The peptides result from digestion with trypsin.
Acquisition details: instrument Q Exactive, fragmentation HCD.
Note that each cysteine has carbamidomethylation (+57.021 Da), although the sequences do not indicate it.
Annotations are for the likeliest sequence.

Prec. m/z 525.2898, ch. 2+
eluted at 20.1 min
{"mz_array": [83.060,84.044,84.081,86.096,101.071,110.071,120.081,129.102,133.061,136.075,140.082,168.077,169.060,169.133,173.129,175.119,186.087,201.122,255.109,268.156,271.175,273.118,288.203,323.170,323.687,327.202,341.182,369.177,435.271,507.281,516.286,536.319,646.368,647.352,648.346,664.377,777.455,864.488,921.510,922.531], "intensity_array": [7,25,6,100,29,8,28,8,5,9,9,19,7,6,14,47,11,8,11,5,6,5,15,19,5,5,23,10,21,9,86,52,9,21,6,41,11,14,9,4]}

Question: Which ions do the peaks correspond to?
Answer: 175.119 [y1+ +R], 288.203 [y2+ +I], 435.271 [y3+ +F], 536.319 [y4+ +T], 664.377 [y5+ +Q], 777.455 [y6+ +L], 864.488 [y7+ +S], 921.510 [y8+ +G], 186.087 [b2+ +QG], 273.118 [b3+ +S], 271.175 [y2-NH3+], 646.368 [y5-H2O+], 647.352 [y5-NH3+], 323.687 [y5-H2O++], 168.077 [b2-H2O+], 169.060 [b2-NH3+], 255.109 [b3-H2O+], 369.177 [b4-NH3+], 101.071 [a1+], 516.286 [parent-H2O++], 173.129 [internal SL-CO], 201.122 [internal SL], 84.044 [Imm-Q-NH3], 86.096 [Imm-L/I], 120.081 [Imm-F]

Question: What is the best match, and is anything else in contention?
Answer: QGSLQTFIR
P(correct): 0.99
Next best: nothing close

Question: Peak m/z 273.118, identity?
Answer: m/z: 273.118 | Ion: b3+ | Description: the first 3 residues (QGS), charge 1+

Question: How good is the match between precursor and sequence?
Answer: By calculation the m/z is 525.2905, which means an error of -1.4 ppm.

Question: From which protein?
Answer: LRR receptor-like serine/threonine-protein kinase IOS1 (IOS1, Q9C8I6, Arabidopsis thaliana), residues 186 to 194 (not unique: other genes encoding it, 4).

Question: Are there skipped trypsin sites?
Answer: Missed cleavages: none.